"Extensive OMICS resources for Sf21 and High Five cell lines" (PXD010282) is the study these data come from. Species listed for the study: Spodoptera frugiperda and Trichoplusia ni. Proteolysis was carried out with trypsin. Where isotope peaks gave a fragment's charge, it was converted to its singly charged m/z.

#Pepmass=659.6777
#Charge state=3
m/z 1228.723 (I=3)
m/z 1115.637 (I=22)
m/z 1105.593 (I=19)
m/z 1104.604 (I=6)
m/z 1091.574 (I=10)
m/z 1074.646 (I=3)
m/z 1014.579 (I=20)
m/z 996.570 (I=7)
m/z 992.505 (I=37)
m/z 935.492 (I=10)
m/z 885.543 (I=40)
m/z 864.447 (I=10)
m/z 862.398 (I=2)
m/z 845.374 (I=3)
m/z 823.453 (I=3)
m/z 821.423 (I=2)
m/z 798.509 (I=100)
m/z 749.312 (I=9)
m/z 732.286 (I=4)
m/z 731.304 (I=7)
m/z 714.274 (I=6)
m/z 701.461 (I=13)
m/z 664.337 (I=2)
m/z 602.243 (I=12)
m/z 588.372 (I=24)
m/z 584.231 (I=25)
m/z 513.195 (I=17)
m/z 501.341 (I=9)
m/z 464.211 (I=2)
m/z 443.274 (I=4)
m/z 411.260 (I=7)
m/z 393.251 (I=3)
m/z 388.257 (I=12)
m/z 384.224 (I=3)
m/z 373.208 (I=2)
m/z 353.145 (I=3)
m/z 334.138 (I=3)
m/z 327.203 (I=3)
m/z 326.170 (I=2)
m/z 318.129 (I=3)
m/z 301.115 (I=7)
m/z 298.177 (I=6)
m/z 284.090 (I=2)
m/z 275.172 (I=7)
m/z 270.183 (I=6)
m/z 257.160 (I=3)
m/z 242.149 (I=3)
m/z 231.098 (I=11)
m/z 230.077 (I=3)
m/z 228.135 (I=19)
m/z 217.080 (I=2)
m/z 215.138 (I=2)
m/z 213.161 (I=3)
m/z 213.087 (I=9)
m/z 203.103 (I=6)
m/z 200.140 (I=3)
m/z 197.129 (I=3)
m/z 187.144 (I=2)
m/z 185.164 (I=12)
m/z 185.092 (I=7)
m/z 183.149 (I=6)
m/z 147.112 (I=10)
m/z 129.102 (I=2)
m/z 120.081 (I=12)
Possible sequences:
- ETANDAFLTESPLSILQK: very high
Modifications: none; Calculated mass: 1976.0102 Da; Precursor mass error: +0.5 ppm; Explained intensity: 71%; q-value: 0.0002; Species: Trichoplusia ni; Neutral mass: 1976.011 Da
Assigned peaks:
120.081,immonium F
129.102,y1-H2O
147.112,y1
185.092,internal SP
187.144,internal LT-CO
197.129,internal LT-H2O
203.103,a2
213.087,b2-H2O
215.138,internal LT
217.080,internal ES
230.077,internal ND
231.098,b2
242.149,internal LQ
257.160,y2-H2O
275.172,y2
298.177,internal SPL
301.115,internal AND
318.129,internal TES
334.138,internal DAF
388.257,y3
411.260,internal PLSI
443.274,y8 2+
501.341,y4
513.195,b5-H2O
584.231,b6-H2O
588.372,y5
602.243,b6
701.461,y6
731.304,b7-H2O
732.286,b7-NH3
749.312,b7
798.509,y7
845.374,b8-NH3
862.398,b8
885.543,y8
996.570,y9-H2O
1014.579,y9
1115.637,y10
1228.723,y11